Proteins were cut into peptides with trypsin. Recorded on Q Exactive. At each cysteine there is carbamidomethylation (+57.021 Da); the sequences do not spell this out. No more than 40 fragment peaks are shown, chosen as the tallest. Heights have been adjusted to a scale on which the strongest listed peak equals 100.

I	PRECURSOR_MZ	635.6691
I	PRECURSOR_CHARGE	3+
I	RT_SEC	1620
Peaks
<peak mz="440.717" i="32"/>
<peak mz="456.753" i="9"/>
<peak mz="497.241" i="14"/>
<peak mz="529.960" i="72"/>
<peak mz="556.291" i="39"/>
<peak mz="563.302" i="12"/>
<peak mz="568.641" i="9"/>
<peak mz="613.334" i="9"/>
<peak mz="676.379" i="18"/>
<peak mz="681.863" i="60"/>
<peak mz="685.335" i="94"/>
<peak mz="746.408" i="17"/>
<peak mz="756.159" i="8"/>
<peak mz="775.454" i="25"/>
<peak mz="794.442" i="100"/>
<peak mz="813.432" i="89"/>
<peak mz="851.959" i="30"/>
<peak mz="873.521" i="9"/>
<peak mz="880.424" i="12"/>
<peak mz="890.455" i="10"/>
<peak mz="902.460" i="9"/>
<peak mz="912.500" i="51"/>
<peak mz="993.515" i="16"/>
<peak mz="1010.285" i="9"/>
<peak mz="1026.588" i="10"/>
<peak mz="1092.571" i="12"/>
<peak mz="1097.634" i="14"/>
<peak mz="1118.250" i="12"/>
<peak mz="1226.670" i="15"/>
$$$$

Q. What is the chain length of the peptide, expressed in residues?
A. 16 residues.

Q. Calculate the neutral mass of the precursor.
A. Computed: 1903.985 Da. Method: (m/z − 1.00728) × 3.

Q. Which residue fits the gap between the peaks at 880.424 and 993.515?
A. The residue matching the gap of 113.091 is leucine or isoleucine (L/I), residue mass 113.084.

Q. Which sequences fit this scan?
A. {"TTDPKHEAIVKEFYAR": "99%"}

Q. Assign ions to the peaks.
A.
440.717	b8++
456.753	y7++
529.960	y13+++
556.291	y4
613.334	y10++
676.379	int(PKHEAI)
681.863	y11++
685.335	y5
794.442	y13++
813.432	y6
851.959	y14++
880.424	b8
912.500	y7
993.515	b9
1092.571	b10